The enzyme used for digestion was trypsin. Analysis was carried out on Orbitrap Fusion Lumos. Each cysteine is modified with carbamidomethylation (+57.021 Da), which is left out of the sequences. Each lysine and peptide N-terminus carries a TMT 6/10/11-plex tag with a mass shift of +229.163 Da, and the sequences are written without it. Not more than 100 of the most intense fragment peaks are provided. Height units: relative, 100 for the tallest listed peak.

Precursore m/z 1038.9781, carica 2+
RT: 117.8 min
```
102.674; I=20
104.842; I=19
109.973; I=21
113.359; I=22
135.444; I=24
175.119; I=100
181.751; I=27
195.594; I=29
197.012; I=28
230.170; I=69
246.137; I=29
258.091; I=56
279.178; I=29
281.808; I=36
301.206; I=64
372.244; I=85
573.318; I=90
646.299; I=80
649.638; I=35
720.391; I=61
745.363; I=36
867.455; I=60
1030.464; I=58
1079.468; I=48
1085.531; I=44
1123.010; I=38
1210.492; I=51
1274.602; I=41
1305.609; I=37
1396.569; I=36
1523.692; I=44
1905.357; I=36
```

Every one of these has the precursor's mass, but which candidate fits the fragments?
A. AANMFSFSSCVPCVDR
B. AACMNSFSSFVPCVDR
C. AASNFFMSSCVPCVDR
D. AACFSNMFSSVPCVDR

Answer C: AASNFFMSSCVPCVDR. Totals of matched b and y ions: 7 for A, 5 for B, 11 for C and 5 for D.

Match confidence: high
Peaks accounted for: 175.119 = y1; 573.318 = b4; 372.244 = b2; 646.299 = y5; 230.170 = intact tag; 301.206 = b1; 720.391 = b5; 867.455 = b6; 1030.464 = prec-NH3++; 258.091 = int. PC; 1210.492 = y10; 1079.468 = y9; 1085.531 = b8; 745.363 = y6